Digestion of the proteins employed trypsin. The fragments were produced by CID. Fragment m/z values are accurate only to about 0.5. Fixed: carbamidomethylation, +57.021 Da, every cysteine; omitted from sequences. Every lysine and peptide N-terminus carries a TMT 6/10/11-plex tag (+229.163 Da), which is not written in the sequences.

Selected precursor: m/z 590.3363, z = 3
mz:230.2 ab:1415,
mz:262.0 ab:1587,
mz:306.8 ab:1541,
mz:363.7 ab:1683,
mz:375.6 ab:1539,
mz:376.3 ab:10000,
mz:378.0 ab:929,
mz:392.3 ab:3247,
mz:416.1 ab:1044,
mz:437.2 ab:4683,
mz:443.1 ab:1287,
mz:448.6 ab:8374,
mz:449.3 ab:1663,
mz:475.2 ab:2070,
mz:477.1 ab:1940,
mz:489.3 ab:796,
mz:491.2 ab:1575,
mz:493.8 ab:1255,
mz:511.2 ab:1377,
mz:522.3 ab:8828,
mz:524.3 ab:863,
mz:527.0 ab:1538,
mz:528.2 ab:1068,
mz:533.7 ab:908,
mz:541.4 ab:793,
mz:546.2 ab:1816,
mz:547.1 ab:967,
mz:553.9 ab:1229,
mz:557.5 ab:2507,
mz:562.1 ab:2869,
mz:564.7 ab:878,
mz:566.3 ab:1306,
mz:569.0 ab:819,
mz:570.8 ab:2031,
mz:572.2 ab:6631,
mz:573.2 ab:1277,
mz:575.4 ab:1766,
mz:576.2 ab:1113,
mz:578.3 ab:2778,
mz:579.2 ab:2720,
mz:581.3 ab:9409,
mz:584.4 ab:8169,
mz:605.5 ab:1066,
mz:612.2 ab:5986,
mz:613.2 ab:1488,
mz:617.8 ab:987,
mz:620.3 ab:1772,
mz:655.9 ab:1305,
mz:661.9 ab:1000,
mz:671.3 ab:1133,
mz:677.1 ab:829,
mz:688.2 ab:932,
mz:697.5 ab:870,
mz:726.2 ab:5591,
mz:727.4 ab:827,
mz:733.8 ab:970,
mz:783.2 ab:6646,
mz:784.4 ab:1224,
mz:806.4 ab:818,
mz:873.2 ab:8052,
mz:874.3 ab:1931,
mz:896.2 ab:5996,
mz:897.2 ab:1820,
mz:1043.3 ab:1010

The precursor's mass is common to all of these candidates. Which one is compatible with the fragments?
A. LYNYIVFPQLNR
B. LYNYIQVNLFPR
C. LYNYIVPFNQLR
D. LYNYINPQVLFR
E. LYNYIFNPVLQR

Option E.

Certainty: 99%
Peak assignments: 363.7 y6++, 416.1 y3+, 437.2 y7++, 493.8 y8++, 522.3 b6++, 575.4 y9++, 584.4 parent-H2O+++, 612.2 y5+, 613.2 y5+ isotope, 620.3 b3+, 677.1 b9++, 726.2 y6+, 733.8 b10++, 783.2 b4+, 873.2 y7+, 874.3 y7+ isotope, 896.2 b5+, 897.2 b5+ isotope, 1043.3 b6+